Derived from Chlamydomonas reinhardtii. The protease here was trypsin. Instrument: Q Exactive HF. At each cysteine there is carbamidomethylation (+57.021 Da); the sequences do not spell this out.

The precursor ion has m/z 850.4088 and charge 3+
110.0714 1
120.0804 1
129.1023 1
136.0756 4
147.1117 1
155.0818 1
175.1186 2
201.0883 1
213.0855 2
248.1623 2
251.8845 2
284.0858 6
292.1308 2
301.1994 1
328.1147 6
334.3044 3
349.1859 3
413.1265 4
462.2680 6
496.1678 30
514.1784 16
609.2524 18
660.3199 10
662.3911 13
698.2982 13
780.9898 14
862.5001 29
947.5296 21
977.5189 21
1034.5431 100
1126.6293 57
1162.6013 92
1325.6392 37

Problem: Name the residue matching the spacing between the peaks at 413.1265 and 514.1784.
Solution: The spacing comes out at 101.0519. That corresponds to threonine (T), residue mass 101.0477.

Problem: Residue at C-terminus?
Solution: Arginine [R].

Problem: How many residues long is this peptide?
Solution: Length: 24 residues.

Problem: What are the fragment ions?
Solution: 175.12 y1, 349.19 y3, 462.27 y4, 662.39 y6, 862.50 y8, 977.52 y9, 1034.54 y10, 1162.60 y11, 284.09 b3, 413.13 b4, 514.18 b5, 698.30 b7, 496.17 b5-H2O, 609.25 b6-H2O, 292.13 internal YQ, 136.08 imm(Y)

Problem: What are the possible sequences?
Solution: [Gln->pyro-Glu]-QGDETLAQVNNAYQGDSLTVISSR (confidence 0.99)

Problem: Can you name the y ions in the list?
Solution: y1, y3, y4, y6, y8, y9, y10 and y11.